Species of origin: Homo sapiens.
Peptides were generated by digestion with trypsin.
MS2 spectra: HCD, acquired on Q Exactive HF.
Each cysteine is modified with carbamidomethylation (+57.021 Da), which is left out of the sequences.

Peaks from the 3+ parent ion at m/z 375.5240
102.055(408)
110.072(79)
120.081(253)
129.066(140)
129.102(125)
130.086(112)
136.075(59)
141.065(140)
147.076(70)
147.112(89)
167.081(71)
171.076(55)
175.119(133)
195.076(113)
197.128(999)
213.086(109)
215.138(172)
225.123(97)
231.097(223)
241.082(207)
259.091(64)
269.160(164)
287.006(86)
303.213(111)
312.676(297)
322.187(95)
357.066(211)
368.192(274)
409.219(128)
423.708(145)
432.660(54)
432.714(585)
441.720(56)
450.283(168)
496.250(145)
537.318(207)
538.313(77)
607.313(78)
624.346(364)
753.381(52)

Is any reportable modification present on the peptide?
Modifications to report: none.

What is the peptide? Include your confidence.
ELEESSFRK - 99%

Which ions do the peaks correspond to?
432.714 is y7-H2O++ | 102.055 is a1 | 624.346 is y5 | 312.676 is y5++ | 368.192 is y6-H2O++ | 120.081 is imm F | 231.097 is internal EE-CO | 241.082 is internal EE-H2O | 537.318 is y4 | 215.138 is a2 | 450.283 is y3 | 269.160 is y4++ | 129.102 is y1-H2O | 130.086 is y1-NH3 | 303.213 is y2 | 225.123 is b2-H2O | 147.112 is y1 | 607.313 is y5-NH3 | 259.091 is internal EE | 441.720 is y7++ | 753.381 is y6

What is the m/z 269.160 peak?
For m/z 269.160, the assignment is y4++: the last 4 residues (SFRK), charge 2+.

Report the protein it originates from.
Insulin receptor (INSR, P06213), residues 722 to 730.

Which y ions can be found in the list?
y1, y2, y3, y4, y5, y6 and y7.